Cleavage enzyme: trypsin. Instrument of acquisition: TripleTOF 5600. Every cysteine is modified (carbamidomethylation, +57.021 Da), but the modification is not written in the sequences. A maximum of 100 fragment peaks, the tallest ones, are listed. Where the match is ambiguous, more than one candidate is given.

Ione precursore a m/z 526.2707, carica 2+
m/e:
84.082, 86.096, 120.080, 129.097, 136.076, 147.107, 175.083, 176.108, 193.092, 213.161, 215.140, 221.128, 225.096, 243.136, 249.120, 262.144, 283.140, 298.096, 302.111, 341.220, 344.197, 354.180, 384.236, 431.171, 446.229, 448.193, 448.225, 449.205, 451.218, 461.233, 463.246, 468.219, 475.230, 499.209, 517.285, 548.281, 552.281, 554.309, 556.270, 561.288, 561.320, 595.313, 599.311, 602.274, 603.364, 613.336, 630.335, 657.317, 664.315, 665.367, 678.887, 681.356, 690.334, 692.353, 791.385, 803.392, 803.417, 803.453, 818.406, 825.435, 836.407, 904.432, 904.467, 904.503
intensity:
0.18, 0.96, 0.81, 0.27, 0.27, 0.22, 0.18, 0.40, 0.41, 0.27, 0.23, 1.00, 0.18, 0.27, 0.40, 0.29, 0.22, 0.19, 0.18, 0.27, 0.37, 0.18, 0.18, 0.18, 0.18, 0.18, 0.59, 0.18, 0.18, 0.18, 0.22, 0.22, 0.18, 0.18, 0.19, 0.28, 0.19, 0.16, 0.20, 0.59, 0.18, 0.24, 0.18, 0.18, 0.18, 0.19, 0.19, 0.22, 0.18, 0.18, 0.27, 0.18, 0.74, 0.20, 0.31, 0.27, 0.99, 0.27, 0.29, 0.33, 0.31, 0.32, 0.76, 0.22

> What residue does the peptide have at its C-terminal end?
Residue: lysine (K).

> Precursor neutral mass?
1050.527 Da [(m/z − 1.00728) × 2].

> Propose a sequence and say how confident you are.
  FTLEIWDK | almost certain, 99%

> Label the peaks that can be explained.
86.096 is imm. L/I | 120.080 is imm. F | 221.128 is a2 | 249.120 is b2 | 344.197 is b3-H2O | 561.288 is y4 | 690.334 is y5 | 803.417 is y6 | 904.467 is y7

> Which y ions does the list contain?
y4, y5, y6 and y7.

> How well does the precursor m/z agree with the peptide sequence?
Error in ppm: -11.2 (calculated m/z 526.2766).

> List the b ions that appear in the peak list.
b2.

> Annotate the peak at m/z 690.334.
The annotation at m/z 690.334 is y5, which stands for the last 5 residues (EIWDK), charge 1+.